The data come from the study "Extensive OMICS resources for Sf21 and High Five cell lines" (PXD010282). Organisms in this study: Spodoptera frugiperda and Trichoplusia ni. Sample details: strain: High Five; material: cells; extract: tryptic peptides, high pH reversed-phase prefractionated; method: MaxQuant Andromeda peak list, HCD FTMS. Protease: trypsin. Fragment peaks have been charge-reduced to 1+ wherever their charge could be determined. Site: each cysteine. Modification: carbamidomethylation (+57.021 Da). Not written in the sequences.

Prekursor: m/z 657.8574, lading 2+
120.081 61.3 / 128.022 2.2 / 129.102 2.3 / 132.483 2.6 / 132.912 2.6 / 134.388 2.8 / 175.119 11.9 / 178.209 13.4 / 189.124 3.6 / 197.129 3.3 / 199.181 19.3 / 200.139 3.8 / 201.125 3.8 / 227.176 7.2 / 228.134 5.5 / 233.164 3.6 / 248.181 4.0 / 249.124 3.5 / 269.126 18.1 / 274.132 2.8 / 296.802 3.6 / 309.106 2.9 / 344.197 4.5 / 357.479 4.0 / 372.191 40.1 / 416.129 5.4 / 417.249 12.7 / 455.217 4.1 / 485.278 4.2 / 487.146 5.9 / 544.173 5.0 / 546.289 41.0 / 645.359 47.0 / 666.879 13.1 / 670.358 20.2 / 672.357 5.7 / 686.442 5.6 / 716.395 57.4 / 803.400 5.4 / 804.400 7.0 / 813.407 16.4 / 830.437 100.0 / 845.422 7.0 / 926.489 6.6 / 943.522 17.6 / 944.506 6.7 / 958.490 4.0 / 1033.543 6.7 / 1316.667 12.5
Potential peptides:
1. [Gln->pyro-Glu]-QLFLNAVELER (99%)
Modifications: cyclisation to pyroglutamate on the N-terminus | Error: +1.7 ppm | Backbone bonds with an ion: 7 of 10 | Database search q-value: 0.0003 | From protein: F-box only protein 9 (LOC113493422, A0A7E5VG40) | Residues: 104-114 | Species: Trichoplusia ni
Peaks accounted for:
y7 830.44
imm. F 120.08
y6 716.40
y5 645.36
y4 546.29
b3 372.19
b6 670.36
y8 943.52
y7-NH3 813.41
y3 417.25
y1 175.12
y8-NH3 926.49
int(LN) 228.13
a3 344.20
b4 485.28
int(LN-CO) 200.14
a2 197.13